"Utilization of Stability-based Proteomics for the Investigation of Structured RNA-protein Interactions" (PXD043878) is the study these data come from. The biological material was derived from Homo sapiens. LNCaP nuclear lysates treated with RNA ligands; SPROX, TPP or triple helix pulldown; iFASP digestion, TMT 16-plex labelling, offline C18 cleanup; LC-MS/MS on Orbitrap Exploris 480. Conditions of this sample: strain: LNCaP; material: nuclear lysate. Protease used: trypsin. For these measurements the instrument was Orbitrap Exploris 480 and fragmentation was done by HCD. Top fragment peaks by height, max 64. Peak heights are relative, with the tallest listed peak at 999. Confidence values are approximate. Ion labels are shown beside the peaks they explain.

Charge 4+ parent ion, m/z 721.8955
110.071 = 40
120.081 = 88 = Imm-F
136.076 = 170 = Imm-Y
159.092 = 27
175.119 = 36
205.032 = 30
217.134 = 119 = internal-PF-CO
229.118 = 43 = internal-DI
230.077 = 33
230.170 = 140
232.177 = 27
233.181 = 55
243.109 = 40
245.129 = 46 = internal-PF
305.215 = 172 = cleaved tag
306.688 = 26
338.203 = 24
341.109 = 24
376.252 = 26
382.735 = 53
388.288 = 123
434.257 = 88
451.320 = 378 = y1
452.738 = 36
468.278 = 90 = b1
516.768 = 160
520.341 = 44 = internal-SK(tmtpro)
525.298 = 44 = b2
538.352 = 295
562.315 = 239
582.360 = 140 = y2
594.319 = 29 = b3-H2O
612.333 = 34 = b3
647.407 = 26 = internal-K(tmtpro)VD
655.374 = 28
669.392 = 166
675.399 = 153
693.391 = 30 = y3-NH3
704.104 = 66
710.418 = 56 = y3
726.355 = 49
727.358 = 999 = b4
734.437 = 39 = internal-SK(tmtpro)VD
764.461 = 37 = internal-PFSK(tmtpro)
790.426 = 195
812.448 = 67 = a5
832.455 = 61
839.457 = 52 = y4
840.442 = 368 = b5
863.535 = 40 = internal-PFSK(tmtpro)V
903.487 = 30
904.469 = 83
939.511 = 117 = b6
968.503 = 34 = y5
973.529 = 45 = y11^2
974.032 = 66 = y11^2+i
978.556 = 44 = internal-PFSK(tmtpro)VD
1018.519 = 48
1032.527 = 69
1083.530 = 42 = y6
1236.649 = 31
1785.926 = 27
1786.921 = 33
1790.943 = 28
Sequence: (tmtpro)-YGSDIVPFSK(tmtpro)VDEEQMK(tmtpro)
Certainty: very strong
Monoisotopic mass: 2883.5510 Da
Error: +0.7 ppm
Explained intensity: 57%
Organism: Homo sapiens
Order not shown by the fragments: P7-V11